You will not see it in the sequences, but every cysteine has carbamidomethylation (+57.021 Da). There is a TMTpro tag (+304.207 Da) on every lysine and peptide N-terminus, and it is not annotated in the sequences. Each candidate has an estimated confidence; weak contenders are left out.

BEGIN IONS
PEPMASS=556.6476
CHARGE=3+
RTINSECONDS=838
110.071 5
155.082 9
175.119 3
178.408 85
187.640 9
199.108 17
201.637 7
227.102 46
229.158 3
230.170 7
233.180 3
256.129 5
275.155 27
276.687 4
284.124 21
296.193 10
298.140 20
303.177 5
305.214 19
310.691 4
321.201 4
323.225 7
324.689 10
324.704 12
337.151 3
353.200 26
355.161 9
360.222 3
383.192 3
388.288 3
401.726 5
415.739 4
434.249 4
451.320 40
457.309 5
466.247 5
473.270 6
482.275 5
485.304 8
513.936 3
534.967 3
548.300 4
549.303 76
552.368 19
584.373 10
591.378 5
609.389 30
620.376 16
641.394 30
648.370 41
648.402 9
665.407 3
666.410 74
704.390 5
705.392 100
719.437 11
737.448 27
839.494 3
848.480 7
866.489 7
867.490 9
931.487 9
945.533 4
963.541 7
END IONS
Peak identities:
155.082  internal GP
199.108  internal PE-CO
227.102  internal PE
276.687  y2++
284.124  internal GPE
296.193  y3-H2O++
298.140  internal PEA
305.214  intact tag
324.704  y4-H2O++
355.161  internal GPEA
360.222  y5-H2O++
383.192  internal VGPE
451.320  y1
473.270  y7-H2O++
482.275  y7++
485.304  b2-CH4SO
549.303  b2
552.368  y2
584.373  b3-CH4SO
591.378  y3-H2O
609.389  y3
620.376  a3
641.394  b4-CH4SO
648.370  b3
648.402  y4-H2O
666.410  y4
705.392  b4
719.437  y5-H2O
737.448  y5
848.480  y6-H2O
866.489  y6
867.490  b6-CH4SO
931.487  b6
945.533  y7-H2O
963.541  y7
Possible sequences:
* PM(ox)VGPEAGGTK - 0.98
PTMs: oxidation on M2
Intensity explained: 74%
Species: Homo sapiens
Order taken from the database: P1-M2

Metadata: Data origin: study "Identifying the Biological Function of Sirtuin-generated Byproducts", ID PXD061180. The sample comes from Homo sapiens. Experimental condition: strain: HCT116; material: cell lysate; extract: soluble fraction after 48-58 °C heat gradient; multiplexed treatments: water control, O-acetyl-ADP-ribose, ADP-ribose, nicotinamide, NAD, AMP (1 mM each). Digestion: trypsin. For these measurements the instrument was Orbitrap Fusion Lumos and fragmentation was done by HCD.